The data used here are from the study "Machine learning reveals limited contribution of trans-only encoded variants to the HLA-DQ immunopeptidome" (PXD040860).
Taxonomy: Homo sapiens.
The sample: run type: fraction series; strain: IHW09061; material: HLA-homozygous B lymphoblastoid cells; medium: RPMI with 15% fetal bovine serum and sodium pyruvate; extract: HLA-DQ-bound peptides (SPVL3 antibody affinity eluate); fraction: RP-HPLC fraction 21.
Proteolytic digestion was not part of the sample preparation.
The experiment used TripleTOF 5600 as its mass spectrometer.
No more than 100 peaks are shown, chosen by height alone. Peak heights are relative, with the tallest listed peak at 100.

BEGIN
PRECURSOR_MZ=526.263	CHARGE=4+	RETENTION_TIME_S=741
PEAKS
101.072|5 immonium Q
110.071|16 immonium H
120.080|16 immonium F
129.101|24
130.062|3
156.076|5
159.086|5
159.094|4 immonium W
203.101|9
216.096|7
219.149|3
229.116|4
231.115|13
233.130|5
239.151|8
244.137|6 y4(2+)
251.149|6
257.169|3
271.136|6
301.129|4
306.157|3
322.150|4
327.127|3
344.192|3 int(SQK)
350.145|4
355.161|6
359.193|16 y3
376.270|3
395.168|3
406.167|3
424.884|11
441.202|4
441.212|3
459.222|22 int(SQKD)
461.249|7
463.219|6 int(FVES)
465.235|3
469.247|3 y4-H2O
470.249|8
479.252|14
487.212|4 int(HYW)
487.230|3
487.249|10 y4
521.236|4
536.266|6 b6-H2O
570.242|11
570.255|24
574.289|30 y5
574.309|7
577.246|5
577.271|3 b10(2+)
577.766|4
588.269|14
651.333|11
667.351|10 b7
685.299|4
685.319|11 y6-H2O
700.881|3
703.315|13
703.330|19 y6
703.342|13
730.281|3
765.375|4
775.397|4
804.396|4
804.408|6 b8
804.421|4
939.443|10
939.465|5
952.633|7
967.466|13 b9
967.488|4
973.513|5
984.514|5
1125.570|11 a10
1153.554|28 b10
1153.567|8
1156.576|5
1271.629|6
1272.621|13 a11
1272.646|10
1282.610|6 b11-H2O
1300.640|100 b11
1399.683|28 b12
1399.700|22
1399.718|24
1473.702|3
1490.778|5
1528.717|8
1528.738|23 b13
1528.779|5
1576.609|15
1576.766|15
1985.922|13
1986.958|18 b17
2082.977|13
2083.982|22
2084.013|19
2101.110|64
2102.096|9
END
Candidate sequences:
* GSGSKHLHYWFVESQKDP: 99%
Modified residues: none | Molecular formula: C96H136N26O28 | Calculated mass: 2101.0017 Da | Cleavages seen: 10 of 17 | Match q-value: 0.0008 | Source protein: Lysosomal protective protein (CTSA, P10619) | Precursor neutral mass: 2101.023 Da | Stretches of unproven order: G1-L7, K16-D17